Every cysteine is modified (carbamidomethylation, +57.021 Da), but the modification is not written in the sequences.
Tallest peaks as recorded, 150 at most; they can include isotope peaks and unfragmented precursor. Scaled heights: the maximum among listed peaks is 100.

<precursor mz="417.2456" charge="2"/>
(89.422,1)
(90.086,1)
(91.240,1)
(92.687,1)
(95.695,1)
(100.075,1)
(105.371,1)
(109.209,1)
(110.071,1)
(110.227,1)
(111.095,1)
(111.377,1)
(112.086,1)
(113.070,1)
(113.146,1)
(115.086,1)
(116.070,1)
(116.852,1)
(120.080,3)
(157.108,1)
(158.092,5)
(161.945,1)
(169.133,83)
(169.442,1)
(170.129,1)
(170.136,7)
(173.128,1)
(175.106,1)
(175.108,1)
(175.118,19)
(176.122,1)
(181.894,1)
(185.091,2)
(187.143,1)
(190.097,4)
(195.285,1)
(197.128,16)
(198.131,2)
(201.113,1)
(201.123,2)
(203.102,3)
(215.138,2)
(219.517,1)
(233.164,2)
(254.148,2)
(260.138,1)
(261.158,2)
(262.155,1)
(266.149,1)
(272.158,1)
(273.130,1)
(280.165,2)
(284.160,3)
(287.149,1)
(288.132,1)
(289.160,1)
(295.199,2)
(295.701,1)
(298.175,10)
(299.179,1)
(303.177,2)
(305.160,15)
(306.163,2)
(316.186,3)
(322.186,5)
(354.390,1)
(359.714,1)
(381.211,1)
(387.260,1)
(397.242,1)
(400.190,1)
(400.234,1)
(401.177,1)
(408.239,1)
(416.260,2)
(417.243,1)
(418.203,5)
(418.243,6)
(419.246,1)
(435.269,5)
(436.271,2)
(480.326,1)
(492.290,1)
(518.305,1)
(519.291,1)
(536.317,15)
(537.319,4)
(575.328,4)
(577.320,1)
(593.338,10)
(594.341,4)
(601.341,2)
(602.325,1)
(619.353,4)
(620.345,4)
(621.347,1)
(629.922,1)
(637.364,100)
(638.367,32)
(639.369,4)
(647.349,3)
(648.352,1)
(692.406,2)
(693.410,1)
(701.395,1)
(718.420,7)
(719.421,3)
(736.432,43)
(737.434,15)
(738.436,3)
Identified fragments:
175.118 → y1
322.186 → y2
435.269 → y3
536.317 → y4
637.364 → y5
736.432 → y6
197.128 → b2
298.175 → b3
157.108 → y1-H2O
158.092 → y1-NH3
305.160 → y2-NH3
518.305 → y4-H2O
519.291 → y4-NH3
619.353 → y5-H2O
718.420 → y6-H2O
359.714 → y6-H2O^2
280.165 → b3-H2O
381.211 → b4-H2O
169.133 → a2
408.239 → prec-H2O^2
417.243 → prec^2
173.128 → int. VT-CO
175.106 → int. TT-CO
185.091 → int. TT-H2O
187.143 → int. TL-CO
201.123 → int. VT
203.102 → int. TT
215.138 → int. TL
233.164 → int. LF-CO
261.158 → int. LF
316.186 → int. TTL
112.086 → R-NH3 immonium
120.080 → F immonium
170.136 → a2 M+1
176.122 → y1 M+1
198.131 → b2 M+1
299.179 → b3 M+1
306.163 → y2-NH3 M+1
436.271 → y3 M+1
537.319 → y4 M+1
638.367 → y5 M+1
639.369 → y5 M+2
719.421 → y6-H2O M+1
737.434 → y6 M+1
738.436 → y6 M+2
First choice: PVTTLFR (confidence 99%)
Mods: none; Calculated monoisotopic mass: 832.4807 Da; Neutral mass: 832.477 Da; Peptide ends: one end was not made by the enzyme

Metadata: Biological source: Flavobacterium johnsoniae UW101. For digestion, trypsin was used. The data come from Orbitrap Fusion Lumos.